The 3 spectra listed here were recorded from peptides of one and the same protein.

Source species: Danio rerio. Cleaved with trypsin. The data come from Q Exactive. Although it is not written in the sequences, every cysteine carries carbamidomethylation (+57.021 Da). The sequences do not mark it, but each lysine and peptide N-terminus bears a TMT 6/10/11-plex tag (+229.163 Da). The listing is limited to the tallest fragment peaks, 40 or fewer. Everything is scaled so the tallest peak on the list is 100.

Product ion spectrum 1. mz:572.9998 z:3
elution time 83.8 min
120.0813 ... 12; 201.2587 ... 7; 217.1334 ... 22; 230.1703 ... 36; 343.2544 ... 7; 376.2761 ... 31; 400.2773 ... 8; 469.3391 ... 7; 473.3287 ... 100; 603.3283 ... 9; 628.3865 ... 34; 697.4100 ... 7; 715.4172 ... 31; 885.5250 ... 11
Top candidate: LGLDSLGPFDPK (prob. 99%)
Peak labels:
473.3287	y2
230.1703	cleaved tag
628.3865	b4
715.4172	b5
376.2761	y1
120.0813	immonium F
885.5250	b7
400.2773	b2
697.4100	b5-H2O
343.2544	b1

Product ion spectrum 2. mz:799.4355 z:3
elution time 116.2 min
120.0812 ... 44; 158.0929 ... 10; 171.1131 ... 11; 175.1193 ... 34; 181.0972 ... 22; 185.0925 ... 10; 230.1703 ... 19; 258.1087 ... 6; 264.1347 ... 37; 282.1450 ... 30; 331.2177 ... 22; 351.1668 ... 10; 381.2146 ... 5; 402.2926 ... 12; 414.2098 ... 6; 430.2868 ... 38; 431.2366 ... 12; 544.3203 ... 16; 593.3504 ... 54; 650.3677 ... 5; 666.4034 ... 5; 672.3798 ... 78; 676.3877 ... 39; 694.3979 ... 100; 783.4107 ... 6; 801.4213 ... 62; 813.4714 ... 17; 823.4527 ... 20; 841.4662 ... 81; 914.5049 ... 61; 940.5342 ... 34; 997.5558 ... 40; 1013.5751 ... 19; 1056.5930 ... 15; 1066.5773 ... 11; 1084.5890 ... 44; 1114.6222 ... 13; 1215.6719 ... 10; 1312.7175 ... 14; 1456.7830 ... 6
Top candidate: TVYTFVGSPTTVIEGALNAAR (prob. 99%)
Peak labels:
694.3979	b4
841.4662	b5
672.3798	y7
801.4213	y8
914.5049	y9
593.3504	b3
1084.5890	b8
120.0812	immonium F
997.5558	b7
676.3877	b4-H2O
430.2868	b2
175.1193	y1
940.5342	b6
331.2177	b1
823.4527	b5-H2O
1013.5751	y10
230.1703	cleaved tag
813.4714	a5
544.3203	y5
1056.5930	a8
1312.7175	y13
1114.6222	y11
431.2366	y4
402.2926	a2
1066.5773	b8-H2O
185.0925	int SP
158.0929	y1-NH3
1215.6719	y12
414.2098	y4-NH3
1456.7830	y15
258.1087	int EGA
783.4107	y8-H2O
666.4034	a4

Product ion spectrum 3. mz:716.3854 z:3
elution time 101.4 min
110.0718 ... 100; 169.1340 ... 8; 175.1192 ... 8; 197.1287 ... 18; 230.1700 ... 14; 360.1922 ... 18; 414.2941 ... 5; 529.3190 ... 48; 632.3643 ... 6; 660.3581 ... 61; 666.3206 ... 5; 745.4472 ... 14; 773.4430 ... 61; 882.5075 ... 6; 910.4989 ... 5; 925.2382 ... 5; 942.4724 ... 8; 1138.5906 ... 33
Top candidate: LADMLHVPVYLYGEAAR (prob. 99%)
Peak labels:
110.0718	immonium H
660.3581	b4
773.4430	b5
529.3190	b3
1138.5906	y10
360.1922	int PVY
197.1287	int VP
230.1700	cleaved tag
745.4472	a5
169.1340	int VP-CO
175.1192	y1
942.4724	y8
632.3643	a4
882.5075	a6
910.4989	b6
666.3206	y6
414.2941	b2

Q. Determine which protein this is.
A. Formimidoyltransferase-cyclodeaminase (ftcd, A0A8M1PIL2).

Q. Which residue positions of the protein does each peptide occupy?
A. TVYTFVGSPTTVIEGALNAAR (47-67), LADMLHVPVYLYGEAAR (115-131), LGLDSLGPFDPK (307-318).

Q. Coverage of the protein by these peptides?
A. Of the 540 residues in the protein, the peptides cover 50, or 9%.